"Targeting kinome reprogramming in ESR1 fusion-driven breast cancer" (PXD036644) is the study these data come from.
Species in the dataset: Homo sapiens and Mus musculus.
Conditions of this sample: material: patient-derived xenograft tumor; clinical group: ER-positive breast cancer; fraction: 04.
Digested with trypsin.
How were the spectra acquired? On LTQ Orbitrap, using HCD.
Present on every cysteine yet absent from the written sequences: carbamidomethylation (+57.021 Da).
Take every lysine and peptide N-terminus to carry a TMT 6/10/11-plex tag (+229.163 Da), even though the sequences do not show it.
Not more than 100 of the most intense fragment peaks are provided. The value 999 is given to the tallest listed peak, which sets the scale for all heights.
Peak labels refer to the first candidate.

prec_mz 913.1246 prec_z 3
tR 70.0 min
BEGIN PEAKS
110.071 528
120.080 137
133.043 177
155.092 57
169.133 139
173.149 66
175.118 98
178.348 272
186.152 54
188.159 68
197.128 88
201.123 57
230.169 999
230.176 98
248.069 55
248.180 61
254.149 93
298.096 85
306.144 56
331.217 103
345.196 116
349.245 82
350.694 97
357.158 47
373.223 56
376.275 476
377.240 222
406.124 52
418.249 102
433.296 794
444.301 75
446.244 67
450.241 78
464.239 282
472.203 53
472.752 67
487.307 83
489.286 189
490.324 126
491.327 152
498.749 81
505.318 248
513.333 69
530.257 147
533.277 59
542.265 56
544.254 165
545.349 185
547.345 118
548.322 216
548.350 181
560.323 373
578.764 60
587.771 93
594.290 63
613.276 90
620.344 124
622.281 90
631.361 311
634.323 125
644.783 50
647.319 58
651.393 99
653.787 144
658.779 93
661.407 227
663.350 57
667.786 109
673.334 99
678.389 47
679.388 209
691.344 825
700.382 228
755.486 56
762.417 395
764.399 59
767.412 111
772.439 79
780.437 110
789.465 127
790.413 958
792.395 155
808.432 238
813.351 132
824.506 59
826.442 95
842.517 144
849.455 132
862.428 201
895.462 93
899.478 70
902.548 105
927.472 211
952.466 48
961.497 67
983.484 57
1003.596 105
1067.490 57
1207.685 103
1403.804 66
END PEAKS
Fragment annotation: 376.275 is y1 +K | 433.296 is y2 +G | 548.322 is y3 +D | 661.407 is y4 +L | 789.465 is y5 +Q | 902.548 is y6 +L | 1003.596 is y7 +T | 1207.685 is y9 +GF | 1403.804 is y11 +PV | 345.196 is b1 +D | 446.244 is b2 +T | 533.277 is b3 +S | 634.323 is b4 +T | 691.344 is b5 +G | 790.413 is b6 +V | 927.472 is b7 +H | 464.239 is b7++ | 544.254 is b8++ +C | 587.771 is b9++ +S | 667.786 is b10++ +C | 772.439 is y5-NH3 | 673.334 is b5-H2O | 578.764 is b9-H2O++ | 658.779 is b10-H2O++ | 418.249 is a2 | 663.350 is a5 | 762.417 is a6 | 899.478 is a7 | 169.133 is int(PV-CO) | 197.128 is int(PV) | 248.069 is int(CS) | 254.149 is int(PVG) | 298.096 is int(HC) | 306.144 is int(GFT) | 357.158 is int(CPV) | 110.071 is imm H | 120.080 is imm F | 133.043 is imm C(cam) | 230.169 is intact tag
Ranking:
  DTSTGVHCSCPVGFTLQLDGK - confident, 99%
Modifications: only the fixed ones; Formula: C111[13C]8H191N29[15N]2O38S2; Precursor mass error: -3.5 ppm; Matched intensity: 55%; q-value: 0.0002; Organism: Homo sapiens; Measured neutral mass: 2736.352 Da; Order not fixed by the main ion series: P11-V12, G13-F14